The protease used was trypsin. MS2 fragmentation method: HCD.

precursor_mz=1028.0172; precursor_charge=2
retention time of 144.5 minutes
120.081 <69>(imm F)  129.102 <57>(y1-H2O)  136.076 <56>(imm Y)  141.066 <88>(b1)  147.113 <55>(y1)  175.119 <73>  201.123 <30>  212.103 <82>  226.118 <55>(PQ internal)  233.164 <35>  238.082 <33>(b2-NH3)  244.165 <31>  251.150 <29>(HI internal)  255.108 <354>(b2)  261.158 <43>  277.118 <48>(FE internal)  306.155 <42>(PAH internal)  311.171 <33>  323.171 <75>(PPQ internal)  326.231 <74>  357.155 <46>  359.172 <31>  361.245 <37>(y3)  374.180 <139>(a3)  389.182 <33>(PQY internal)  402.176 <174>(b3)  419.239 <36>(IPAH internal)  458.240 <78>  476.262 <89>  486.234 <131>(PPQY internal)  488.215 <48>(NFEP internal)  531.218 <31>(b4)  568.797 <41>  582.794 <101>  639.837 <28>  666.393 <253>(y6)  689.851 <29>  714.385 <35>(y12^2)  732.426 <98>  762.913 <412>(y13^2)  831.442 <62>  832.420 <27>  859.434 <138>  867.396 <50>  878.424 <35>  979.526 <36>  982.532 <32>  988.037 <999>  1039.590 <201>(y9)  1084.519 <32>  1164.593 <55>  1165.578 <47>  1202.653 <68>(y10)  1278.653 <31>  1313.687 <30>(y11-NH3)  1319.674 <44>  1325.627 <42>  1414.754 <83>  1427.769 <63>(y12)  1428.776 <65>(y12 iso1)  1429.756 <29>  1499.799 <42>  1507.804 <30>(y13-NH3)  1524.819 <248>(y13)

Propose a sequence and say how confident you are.
[Carbamyl]-PNFEPPQYPYIPAHITK, 99%

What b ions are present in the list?
b1, b2, b3 and b4.

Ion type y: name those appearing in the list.
y1, y3, y6, y9, y10, y12 and y13.

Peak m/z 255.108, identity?
m/z 255.108 corresponds to b2, i.e. the first 2 residues (PN), charge 1+.

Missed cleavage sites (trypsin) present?
It has none.